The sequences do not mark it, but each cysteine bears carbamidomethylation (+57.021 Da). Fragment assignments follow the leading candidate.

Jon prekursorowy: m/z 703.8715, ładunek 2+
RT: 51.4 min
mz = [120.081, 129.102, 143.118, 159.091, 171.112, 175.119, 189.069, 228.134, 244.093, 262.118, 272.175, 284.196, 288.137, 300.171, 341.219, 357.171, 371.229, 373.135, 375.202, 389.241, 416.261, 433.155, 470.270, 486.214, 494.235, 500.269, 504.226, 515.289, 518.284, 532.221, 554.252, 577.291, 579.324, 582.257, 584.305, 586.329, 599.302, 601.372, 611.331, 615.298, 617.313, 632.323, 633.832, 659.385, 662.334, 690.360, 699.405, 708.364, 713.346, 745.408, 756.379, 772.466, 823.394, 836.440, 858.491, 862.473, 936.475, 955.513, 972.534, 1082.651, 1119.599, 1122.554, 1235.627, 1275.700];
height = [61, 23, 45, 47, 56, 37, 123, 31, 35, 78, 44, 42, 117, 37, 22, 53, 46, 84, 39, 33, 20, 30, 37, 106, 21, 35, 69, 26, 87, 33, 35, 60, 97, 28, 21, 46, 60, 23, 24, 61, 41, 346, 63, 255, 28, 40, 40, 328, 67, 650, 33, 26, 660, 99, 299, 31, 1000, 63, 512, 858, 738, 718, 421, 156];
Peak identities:
389.24 y3
518.28 y4
632.32 y5
745.41 y6
858.49 y7
972.53 y8
1119.60 y9
1275.70 y11
189.07 b2
288.14 b3
662.33 b6
129.10 y1-H2O
371.23 y3-H2O
500.27 y4-H2O
615.30 y5-NH3
955.51 y8-NH3
532.22 b5-NH3
341.22 NII internal
373.14 NEE internal
375.20 FNI internal
120.08 immonium F
Top hit: MGVFNIINEELK
ID confidence: 0.99
Also possible: nothing close
Mods: none
Chemical formula: C63H103N15O19S
Monoisotopic mass: 1405.7275 Da
Share of listed intensity explained: 38%
Source protein: Uncharacterized protein (PPAR00522_LOCUS8147, A0A6U0UXS4)
Location: 84-95
Observed mass: 1405.728 Da

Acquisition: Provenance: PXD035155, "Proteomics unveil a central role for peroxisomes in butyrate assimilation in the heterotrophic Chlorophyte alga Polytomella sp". Species: Polytomella sp. SAG 198.80. Conditions of this sample: strain: SAG 198.80; material: cells; medium: HBP medium with butyrate (1 gC/L); time: exponential growth phase. The proteins underwent trypsin digestion. Instrument for these spectra: Q Exactive HF.